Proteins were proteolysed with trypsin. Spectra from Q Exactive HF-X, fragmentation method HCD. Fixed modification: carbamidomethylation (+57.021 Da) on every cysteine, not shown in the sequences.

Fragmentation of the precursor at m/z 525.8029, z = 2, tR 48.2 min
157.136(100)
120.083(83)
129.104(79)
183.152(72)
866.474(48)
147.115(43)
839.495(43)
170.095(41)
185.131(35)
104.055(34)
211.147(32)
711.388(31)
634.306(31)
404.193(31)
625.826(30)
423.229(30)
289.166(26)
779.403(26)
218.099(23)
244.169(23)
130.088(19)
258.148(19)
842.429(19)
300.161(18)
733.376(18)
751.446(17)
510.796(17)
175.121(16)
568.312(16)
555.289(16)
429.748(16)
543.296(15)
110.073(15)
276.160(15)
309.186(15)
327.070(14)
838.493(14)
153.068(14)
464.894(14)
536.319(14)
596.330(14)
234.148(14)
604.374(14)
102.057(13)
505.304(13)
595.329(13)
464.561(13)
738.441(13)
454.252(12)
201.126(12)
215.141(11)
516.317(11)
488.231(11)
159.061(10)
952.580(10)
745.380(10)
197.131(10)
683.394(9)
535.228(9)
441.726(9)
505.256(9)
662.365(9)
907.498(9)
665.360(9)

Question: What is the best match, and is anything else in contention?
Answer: AIDFVGTISK
Conf.: high, 99%

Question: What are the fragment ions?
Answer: 120.083 imm F; 129.104 y1-H2O; 130.088 y1-NH3; 147.115 y1; 157.136 a2; 185.131 b2; 234.148 y2; 258.148 VGT internal; 300.161 b3; 505.304 y5; 604.374 y6; 751.446 y7; 866.474 y8

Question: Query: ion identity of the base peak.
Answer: It is a2 at m/z 157.136: the first 2 residues (AI), charge 1+, minus CO.

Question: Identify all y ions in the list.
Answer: y1, y2, y5, y6, y7 and y8.

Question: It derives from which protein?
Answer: ATP-dependent RNA helicase DbpA (dbpA, A0AAW9K190, Carnobacterium maltaromaticum), residues 421 to 430.